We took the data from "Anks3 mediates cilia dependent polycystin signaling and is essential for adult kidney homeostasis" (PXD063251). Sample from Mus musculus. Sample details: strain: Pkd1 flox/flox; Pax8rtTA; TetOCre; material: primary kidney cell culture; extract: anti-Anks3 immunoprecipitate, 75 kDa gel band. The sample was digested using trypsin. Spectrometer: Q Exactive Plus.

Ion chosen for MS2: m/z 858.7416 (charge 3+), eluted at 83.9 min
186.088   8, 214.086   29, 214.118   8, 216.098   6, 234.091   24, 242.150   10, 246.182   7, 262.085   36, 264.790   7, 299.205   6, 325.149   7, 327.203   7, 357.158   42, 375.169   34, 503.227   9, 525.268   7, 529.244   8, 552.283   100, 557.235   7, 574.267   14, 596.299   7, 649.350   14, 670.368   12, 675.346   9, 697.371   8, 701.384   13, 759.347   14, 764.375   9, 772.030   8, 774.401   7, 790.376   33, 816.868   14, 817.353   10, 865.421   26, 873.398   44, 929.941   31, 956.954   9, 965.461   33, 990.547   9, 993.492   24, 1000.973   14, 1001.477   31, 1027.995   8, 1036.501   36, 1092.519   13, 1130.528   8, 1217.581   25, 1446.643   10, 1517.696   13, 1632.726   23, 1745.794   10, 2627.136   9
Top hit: C(+71.04)SLQAAAILDANDSHQTDTSSQVK [0.75]
Measured neutral mass: 2573.203 Da
What each peak is:
- y16^2, 873.398
- b3-H2O, 357.158
- b2, 262.085
- y20^2, 1036.501
- b3, 375.169
- y18^2, 965.461
- y17^2, 929.941
- y19^2 13C, 1001.477
- y8, 865.421
- y11, 1217.581
- a2, 234.091
- y9, 993.492
- y15, 1632.726
- y15^2, 816.868
- b5, 574.267
- y14^2, 759.347
- y6, 649.350
- y19^2, 1000.973
- y14, 1517.696
- int LQ, 242.150
- y13, 1446.643
- y16, 1745.794
- y7, 764.375
- b4, 503.227
- y18-NH3^2, 956.954
- int AAA, 214.118
- y20-NH3^2, 1027.995
- y10, 1130.528
- int AN, 186.088
- int AAAI, 327.203
- b5-NH3, 557.235
- y2, 246.182
- int SQ, 216.098